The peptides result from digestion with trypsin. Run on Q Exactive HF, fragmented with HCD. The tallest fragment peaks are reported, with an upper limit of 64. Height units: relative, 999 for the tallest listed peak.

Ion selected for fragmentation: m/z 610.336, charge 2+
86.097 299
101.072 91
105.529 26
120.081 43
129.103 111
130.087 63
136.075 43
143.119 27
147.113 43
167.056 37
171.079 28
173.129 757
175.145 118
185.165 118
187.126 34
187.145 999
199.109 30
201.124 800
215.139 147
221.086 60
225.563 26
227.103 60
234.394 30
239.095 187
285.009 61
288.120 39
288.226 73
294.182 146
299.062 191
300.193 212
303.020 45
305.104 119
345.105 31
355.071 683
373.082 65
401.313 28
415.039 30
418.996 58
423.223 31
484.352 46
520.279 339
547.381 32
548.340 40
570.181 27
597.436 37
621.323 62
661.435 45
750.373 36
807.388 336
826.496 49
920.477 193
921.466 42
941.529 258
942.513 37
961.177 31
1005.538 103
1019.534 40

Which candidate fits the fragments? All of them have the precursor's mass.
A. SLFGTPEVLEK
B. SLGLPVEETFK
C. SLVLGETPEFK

Option C, SLVLGETPEFK.

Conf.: 0.99
Fragment annotation: Imm-L/I at 86.10, Imm-F at 120.08, y1-H2O at 129.10, y1-NH3 at 130.09, y1 at 147.11, a2 at 173.13, int(TP) at 199.11, b2 at 201.12, int(PE) at 227.10, int(GET) at 288.12, y2 at 294.18, b3 at 300.19, y3 at 423.22, y4 at 520.28, y5 at 621.32, y6 at 750.37, y7 at 807.39, y8 at 920.48, y9 at 1019.53